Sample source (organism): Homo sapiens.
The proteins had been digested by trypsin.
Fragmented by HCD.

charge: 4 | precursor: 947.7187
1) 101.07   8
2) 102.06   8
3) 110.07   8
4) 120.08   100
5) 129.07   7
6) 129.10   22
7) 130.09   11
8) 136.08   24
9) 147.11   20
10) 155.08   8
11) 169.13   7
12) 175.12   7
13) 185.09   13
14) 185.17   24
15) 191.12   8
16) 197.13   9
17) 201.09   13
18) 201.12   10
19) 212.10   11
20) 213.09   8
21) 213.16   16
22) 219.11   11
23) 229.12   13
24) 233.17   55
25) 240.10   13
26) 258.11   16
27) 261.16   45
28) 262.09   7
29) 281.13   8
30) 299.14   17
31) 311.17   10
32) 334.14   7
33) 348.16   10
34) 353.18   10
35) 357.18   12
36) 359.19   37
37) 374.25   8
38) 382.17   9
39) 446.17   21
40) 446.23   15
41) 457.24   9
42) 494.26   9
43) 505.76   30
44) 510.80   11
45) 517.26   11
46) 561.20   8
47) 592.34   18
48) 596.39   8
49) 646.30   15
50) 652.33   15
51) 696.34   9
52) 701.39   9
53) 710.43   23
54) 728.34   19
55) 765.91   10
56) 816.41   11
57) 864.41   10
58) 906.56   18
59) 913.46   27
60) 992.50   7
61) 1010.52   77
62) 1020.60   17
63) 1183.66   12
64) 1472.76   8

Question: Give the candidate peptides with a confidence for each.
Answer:
1. LVLNRNPVNYFAEVEQIAFDPSNM[Oxidation]PPGIEASPDK, confident, 99%

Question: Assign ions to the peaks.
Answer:
immonium F 120.08
y10 1010.52
y3 359.19
y10²⁺ 505.76
y9 913.46
immonium Y 136.08
a2 185.17
b6 710.43
y1-H2O 129.10
int PSNM[Oxidation] 446.17
y1 147.11
y14²⁺ 728.34
b10²⁺ 592.34
b8 906.56
b9 1020.60
int PSN 299.14
b2 213.16
int EQ 258.11
y6 646.30
y4 446.23
int EV 229.12
int PS 185.09
int EQ-H2O 240.10
int AE 201.09
int VEQ 357.18
b10 1183.66
b9²⁺ 510.80
y1-NH3 130.09
y8 816.41
int FA 219.11
y5 517.26
int NP 212.10
int FAE 348.16
b13²⁺ 765.91
int EV-CO 201.12
int NPV 311.17
int YFA 382.17
y9²⁺ 457.24
b12²⁺ 701.39
int PPGIE 494.26
y14-CH4SO²⁺ 696.34
int PV 197.13
int DP 213.09
immonium Q 101.07
int FA-CO 191.12
b5 596.39
int PSN-H2O 281.13
int PG 155.08
immonium E 102.06
y10-H2O 992.50
int AFD 334.14
int PV-CO 169.13
int NM[Oxidation] 262.09

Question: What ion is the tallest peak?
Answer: The m/z 120.08 peak is immonium F, meaning the immonium ion of phenylalanine.

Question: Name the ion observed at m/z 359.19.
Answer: m/z 359.19 represents y3, namely the last 3 residues (PDK), charge 1+.

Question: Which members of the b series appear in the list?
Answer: b2, b5, b6, b8, b9, b10, b12 and b13.

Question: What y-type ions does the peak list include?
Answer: y1, y3, y4, y5, y6, y8, y9, y10 and y14.